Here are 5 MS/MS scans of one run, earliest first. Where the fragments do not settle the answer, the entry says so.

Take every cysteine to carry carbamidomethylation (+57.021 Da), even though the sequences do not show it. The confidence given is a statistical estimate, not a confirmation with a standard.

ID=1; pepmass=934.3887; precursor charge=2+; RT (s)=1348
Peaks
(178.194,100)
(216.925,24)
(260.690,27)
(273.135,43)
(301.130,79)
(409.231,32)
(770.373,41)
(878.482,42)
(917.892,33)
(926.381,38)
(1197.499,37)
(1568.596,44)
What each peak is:
m/z 770.37: y6
Peptide call: EDYSHDHVDHYASHR (0.60)
Observed mass: 1866.763 Da

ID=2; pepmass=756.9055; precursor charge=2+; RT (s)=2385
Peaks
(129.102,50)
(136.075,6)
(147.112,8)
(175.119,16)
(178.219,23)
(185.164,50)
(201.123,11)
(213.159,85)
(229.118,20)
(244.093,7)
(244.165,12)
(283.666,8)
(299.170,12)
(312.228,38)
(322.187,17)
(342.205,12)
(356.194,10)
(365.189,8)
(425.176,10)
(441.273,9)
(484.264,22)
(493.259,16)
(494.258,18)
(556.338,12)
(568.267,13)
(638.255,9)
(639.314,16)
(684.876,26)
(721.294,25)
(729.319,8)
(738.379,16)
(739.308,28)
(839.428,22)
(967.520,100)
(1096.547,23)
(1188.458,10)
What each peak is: none
Peptide call: unidentified
Observed mass: 1511.796 Da

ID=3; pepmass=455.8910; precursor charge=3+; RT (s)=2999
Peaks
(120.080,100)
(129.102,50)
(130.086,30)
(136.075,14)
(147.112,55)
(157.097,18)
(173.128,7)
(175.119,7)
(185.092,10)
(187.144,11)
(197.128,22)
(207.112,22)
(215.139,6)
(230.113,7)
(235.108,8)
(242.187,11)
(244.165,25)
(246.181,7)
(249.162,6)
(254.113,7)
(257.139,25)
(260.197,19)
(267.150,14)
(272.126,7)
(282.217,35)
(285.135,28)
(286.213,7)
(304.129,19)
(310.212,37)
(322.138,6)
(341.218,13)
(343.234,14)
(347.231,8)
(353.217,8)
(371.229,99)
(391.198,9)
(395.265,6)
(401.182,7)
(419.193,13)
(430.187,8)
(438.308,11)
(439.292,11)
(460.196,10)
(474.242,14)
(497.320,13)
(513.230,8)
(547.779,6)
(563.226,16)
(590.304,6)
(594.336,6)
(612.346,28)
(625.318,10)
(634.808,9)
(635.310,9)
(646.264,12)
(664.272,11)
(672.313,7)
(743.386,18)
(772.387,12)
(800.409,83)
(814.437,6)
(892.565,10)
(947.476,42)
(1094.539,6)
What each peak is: none
Peptide call: no peptide assigned
Observed mass: 1364.651 Da

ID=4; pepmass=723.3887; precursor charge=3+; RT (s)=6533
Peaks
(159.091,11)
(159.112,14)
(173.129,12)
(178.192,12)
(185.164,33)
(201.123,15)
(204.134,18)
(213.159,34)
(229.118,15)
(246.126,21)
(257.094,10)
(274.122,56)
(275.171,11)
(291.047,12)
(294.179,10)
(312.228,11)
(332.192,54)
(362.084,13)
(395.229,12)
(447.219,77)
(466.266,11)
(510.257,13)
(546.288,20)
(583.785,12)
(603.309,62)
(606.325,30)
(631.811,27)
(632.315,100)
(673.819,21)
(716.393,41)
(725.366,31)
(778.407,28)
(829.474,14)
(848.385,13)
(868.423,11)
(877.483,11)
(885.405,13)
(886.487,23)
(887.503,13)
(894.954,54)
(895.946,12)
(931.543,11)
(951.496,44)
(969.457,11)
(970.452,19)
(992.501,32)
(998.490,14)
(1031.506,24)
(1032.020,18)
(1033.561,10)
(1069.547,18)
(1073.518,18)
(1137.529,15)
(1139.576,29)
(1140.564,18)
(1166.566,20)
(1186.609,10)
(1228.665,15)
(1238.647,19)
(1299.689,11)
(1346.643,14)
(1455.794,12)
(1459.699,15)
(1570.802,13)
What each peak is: none
Peptide call: not identified
Observed mass: 2167.144 Da

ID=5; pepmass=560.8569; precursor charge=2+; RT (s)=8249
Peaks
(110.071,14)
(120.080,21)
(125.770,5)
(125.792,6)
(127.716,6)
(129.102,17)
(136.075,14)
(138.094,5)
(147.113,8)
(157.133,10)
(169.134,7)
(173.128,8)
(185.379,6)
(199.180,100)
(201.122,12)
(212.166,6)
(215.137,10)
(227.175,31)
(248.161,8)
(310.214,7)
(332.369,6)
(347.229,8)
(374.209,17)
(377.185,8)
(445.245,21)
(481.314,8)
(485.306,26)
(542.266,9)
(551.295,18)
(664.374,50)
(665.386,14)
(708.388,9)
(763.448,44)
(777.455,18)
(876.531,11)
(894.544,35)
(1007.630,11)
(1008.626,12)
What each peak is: none
Peptide call: unknown
Observed mass: 1119.699 Da

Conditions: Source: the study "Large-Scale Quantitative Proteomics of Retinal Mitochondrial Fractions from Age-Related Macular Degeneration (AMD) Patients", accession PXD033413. The origin of the sample is Homo sapiens. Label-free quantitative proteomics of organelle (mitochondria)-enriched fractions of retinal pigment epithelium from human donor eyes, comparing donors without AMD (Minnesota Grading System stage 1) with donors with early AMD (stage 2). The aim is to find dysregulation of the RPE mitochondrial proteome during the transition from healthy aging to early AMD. The digest was prepared with trypsin. Mass spectrometer used: Orbitrap Fusion Lumos.